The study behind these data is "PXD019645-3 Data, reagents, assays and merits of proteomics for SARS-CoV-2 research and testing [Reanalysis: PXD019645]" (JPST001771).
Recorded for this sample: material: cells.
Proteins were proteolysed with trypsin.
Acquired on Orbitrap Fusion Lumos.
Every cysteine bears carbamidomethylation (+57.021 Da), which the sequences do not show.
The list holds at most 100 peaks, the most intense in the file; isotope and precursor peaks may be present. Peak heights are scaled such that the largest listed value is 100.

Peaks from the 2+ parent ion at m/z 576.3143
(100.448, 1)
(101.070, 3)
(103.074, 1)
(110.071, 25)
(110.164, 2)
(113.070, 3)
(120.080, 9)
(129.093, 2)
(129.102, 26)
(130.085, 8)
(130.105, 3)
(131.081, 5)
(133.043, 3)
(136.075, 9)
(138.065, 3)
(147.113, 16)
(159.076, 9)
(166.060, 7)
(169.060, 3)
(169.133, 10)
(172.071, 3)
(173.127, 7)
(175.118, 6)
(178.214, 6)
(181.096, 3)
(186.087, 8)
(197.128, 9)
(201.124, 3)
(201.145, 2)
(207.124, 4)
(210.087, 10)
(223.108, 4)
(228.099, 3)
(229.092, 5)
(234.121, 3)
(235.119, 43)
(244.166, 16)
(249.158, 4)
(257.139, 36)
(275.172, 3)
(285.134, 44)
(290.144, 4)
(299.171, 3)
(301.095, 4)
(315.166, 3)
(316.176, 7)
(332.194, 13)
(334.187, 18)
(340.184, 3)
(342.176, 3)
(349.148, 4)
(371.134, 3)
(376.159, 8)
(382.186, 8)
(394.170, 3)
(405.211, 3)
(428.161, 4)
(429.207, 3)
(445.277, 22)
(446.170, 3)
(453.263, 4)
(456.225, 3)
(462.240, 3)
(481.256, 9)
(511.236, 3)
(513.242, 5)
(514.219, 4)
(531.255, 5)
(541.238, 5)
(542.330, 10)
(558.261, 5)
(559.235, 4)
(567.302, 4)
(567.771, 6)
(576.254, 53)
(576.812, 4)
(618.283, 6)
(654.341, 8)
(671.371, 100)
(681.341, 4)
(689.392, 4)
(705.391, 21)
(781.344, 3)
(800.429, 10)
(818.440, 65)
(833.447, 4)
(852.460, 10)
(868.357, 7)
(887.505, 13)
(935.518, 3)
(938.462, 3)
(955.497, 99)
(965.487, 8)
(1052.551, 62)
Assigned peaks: immonium Q at 101.070, immonium H at 110.071, immonium F at 120.080, y1-H2O at 129.102, y1-NH3 at 130.085, y1-H2O iso1 at 130.105, y1 at 147.113, a2 at 169.133, int GQ at 186.087, b2 at 197.128, int PH-CO at 207.124, int PH at 235.119, int HF-CO at 257.139, y2 at 275.172, int HF at 285.134, int IGQ at 299.171, y3-NH3 at 315.166, b3-H2O at 316.176, y3 at 332.194, b3 at 334.187, int PEI at 340.184, int PHF at 382.186, y4 at 445.277, a4 at 453.263, b4 at 481.256, parent-H2O^2 at 567.302, y6-NH3 at 654.341, y6 at 671.371, y7-H2O at 800.429, y7 at 818.440, y8 at 955.497, y9 at 1052.551
Potential peptides:
* VPHFPEIGQK	very high
Mods: none | Theoretical neutral mass: 1150.6135 Da | Error: +0.5 ppm | Bonds covered: 8 of 9 | Order not fixed by the main ion series: P5-E6